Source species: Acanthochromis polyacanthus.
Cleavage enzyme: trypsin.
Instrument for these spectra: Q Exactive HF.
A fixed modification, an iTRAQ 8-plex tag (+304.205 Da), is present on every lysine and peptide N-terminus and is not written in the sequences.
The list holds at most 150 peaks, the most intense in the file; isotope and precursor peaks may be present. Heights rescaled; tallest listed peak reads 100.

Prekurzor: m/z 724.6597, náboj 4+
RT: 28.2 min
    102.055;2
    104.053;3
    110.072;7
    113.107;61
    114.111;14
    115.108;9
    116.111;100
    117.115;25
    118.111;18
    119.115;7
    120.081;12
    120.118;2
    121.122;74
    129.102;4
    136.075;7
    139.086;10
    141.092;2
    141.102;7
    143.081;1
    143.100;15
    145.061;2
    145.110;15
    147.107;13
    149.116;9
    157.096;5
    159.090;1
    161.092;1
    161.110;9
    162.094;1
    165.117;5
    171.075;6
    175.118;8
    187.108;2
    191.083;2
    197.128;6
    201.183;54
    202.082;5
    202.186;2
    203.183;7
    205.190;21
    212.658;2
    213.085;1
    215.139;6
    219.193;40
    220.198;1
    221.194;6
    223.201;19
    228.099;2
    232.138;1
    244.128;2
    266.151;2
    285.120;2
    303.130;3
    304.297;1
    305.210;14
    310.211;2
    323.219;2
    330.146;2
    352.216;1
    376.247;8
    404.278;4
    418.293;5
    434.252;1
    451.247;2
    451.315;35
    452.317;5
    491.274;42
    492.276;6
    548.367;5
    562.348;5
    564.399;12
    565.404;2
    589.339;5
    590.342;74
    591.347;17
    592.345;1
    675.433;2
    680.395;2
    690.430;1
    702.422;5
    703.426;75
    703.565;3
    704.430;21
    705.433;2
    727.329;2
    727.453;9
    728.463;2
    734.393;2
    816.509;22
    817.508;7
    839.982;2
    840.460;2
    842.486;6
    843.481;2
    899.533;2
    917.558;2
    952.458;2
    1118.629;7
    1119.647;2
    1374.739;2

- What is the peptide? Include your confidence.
  ADVIITSGGVSMGEKDYLK
Chance of being right: 99%
Alternatives: none

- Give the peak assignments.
  y1 451.315; y2 564.399; y4 842.486; y6 2+ 702.422; b1 376.247; b2 491.274; b3 590.342; b4 703.426; b5 816.509; b6 917.558; b9 1118.629; a3 562.348; a4 675.433; internal-GV-CO 129.102; internal-SG 145.061; internal-GV 157.096; internal-VS 187.108; internal-IT-H2O 197.128; internal-SGG 202.082; internal-IT 215.139; internal-GVS 244.128; internal-TSGG 303.130; internal-GEKD 734.393; immonium E 102.055; immonium M 104.053; immonium Y 136.075; intact tag 305.210; tag reporter 113.107; tag reporter 114.111; tag reporter 115.108; tag reporter 116.111; tag reporter 117.115; tag reporter 118.111; tag reporter 119.115; tag reporter 120.118; tag reporter 121.122; y1 13C 452.317; b2 13C 492.276; y2 13C 565.404; b3 13C 591.347; b3 13C2 592.345; b4 13C 704.430; b4 13C2 705.433; b5 13C 817.508

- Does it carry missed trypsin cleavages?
  n = 1; after K15.

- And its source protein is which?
  Gephyrin (A0A3Q1F7V7), residues 623 to 641; it is shared, with other genes numbering 8.

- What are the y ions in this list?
  y1, y2, y4 and y6.